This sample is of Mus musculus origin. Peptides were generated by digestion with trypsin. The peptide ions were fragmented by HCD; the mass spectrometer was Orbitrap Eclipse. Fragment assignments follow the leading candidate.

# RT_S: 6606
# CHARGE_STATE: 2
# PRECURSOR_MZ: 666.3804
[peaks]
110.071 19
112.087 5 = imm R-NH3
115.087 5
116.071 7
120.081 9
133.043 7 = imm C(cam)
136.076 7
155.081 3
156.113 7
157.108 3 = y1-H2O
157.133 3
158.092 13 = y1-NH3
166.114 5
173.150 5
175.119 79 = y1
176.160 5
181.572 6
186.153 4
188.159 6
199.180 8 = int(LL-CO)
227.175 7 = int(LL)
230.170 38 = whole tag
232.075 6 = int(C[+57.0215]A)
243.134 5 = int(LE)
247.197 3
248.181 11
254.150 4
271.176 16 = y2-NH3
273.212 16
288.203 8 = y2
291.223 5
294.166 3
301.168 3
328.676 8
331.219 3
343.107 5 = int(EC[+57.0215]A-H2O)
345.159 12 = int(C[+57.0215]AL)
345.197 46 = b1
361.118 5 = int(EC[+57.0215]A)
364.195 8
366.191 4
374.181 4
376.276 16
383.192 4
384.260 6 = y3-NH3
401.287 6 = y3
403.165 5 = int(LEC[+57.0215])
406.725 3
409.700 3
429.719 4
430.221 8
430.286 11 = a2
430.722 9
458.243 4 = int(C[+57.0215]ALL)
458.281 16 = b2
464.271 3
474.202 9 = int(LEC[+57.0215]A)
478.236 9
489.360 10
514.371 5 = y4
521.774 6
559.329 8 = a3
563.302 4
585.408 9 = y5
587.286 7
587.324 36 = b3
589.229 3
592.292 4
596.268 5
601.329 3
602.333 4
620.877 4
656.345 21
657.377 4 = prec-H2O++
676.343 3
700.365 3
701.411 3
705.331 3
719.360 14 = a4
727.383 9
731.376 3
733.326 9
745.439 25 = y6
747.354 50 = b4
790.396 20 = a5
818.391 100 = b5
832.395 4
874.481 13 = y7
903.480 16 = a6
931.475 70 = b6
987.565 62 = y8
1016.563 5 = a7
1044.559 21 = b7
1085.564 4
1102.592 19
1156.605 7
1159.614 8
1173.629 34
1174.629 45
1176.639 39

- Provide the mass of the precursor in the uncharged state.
  It is 1330.746 Da, since (m/z − 1.00728) × 2 gives that value.

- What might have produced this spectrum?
  [+229.1629]-DLEC[+57.0215]ALLLR (99%)

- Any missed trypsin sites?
  No, none.

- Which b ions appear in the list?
  b1, b2, b3, b4, b5, b6 and b7.